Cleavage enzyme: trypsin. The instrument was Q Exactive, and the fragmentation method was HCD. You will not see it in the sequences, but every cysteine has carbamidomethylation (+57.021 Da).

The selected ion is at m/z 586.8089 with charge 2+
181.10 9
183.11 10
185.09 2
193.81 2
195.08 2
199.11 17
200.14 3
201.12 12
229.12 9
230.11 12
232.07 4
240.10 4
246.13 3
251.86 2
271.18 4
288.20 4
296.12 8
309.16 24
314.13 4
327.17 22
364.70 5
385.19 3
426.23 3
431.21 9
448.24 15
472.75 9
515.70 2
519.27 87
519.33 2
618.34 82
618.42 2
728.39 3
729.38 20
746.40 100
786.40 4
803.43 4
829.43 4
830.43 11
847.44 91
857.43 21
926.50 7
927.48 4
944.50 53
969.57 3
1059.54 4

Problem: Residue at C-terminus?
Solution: Arginine, R.

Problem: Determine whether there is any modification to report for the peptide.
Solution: Modifications to report: none.

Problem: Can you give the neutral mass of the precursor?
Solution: That works out to 1171.603 Da: (m/z − 1.00728) × 2.

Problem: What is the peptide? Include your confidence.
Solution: LDPTQVACLR
Estimated probability: 0.99
Could also be: none in contention

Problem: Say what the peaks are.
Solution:
746.40 y6
847.44 y7
519.27 y4
618.34 y5
944.50 y8
309.16 internal PTQ-H2O
327.17 internal PTQ
199.11 internal PT
448.24 y3
230.11 internal TQ
201.12 a2
431.21 y3-NH3
472.75 y8²⁺
181.10 internal PT-H2O
229.12 b2
296.12 internal DPT-H2O
232.07 internal AC
829.43 y7-H2O
288.20 y2
271.18 y2-NH3
314.13 internal DPT
426.23 internal PTQV

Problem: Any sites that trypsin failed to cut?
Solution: Zero missed sites.